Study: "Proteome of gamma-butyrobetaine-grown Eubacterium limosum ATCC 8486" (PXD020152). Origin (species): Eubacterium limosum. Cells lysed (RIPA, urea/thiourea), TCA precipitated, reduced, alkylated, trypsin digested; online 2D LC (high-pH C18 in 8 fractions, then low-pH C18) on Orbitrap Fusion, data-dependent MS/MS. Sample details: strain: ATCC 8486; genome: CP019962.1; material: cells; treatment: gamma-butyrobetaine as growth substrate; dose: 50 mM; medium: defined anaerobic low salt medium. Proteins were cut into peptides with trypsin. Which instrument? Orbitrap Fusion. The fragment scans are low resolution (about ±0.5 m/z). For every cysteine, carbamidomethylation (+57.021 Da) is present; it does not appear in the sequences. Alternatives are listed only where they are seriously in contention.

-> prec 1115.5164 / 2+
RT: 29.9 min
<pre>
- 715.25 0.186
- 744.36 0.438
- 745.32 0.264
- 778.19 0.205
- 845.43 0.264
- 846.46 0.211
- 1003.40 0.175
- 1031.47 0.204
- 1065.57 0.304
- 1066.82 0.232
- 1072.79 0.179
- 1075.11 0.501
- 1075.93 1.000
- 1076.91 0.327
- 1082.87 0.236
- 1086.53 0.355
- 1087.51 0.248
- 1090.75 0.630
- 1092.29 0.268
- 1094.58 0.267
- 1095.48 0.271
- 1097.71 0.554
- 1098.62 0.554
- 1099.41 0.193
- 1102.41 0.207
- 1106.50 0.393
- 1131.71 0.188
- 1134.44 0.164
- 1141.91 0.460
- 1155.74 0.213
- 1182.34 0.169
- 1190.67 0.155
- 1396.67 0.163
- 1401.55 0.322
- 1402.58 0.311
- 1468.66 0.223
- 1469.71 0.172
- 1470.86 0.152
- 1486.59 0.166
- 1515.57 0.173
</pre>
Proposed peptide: VTGVETQNPDGTWTPLDEDR, 0.90
Modifications: none
Molecular formula: C94H144N26O37
Precursor mass error: -0.1 ppm
Share of listed intensity explained: 25%
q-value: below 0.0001
Species: Eubacterium limosum
Measured neutral mass: 2229.018 Da
Order not fixed by the main ion series: V1-Q7, P9-T12, P15-R20
Peaks accounted for:
<pre>
- 715.25 0.186 = b7
- 744.36 0.438 = y6
- 745.32 0.264 = y6 iso1
- 778.19 0.205 = n/a
- 845.43 0.264 = y7
- 846.46 0.211 = n/a
- 1003.40 0.175 = n/a
- 1031.47 0.204 = y8
- 1065.57 0.304 = n/a
- 1066.82 0.232 = n/a
- 1072.79 0.179 = n/a
- 1075.11 0.501 = n/a
- 1075.93 1.000 = n/a
- 1076.91 0.327 = n/a
- 1082.87 0.236 = n/a
- 1086.53 0.355 = n/a
- 1087.51 0.248 = n/a
- 1090.75 0.630 = n/a
- 1092.29 0.268 = n/a
- 1094.58 0.267 = n/a
- 1095.48 0.271 = n/a
- 1097.71 0.554 = n/a
- 1098.62 0.554 = n/a
- 1099.41 0.193 = n/a
- 1102.41 0.207 = n/a
- 1106.50 0.393 = parent-H2O++
- 1131.71 0.188 = n/a
- 1134.44 0.164 = n/a
- 1141.91 0.460 = n/a
- 1155.74 0.213 = n/a
- 1182.34 0.169 = n/a
- 1190.67 0.155 = n/a
- 1396.67 0.163 = n/a
- 1401.55 0.322 = y12
- 1402.58 0.311 = y12 iso1
- 1468.66 0.223 = b14-H2O
- 1469.71 0.172 = n/a
- 1470.86 0.152 = n/a
- 1486.59 0.166 = b14
- 1515.57 0.173 = y13
</pre>